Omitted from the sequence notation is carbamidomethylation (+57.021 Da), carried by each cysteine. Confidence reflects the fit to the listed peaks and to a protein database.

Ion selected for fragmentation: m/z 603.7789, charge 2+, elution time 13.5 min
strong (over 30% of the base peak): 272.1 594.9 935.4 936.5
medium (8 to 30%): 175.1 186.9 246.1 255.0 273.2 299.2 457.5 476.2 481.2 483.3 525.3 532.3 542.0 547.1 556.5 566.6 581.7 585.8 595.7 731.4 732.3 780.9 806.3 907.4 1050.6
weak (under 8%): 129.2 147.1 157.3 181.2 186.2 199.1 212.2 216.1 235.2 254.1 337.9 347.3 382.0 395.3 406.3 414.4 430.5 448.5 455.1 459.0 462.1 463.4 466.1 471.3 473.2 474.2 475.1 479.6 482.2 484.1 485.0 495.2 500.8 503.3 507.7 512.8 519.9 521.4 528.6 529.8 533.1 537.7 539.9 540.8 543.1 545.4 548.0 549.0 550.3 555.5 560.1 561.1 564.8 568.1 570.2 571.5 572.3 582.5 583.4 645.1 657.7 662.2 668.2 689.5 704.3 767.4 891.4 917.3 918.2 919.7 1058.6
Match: RGFDEGGSEPR
ID confidence: near certain
Theoretical neutral mass: 1205.5425 Da; Precursor error: +0.6 ppm; Neutral mass: 1205.543 Da
Ion assignments:
- 175.1: y1 +R
- 272.1: y2 +P
- 731.4: y7
- 1050.6: y10 +GFD
- 476.2: b4
- 806.3: b8
- 935.4: b9 +E
- 471.3: y4-NH3
- 129.2: a1
- 186.2: a2
- 907.4: a9
- 594.9: parent-H2O 2+
- 732.3: y7 M+1
- 936.5: b9 M+1

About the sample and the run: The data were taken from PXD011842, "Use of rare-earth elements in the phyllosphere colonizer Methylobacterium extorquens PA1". The sample is from Methylorubrum extorquens PA1. Conditions of this sample: strain: PA1; material: bacterial cells. enzyme=trypsin. MS/MS on Orbitrap Fusion, fragmentation by HCD. Expect fragment mass errors of up to 0.5 m/z.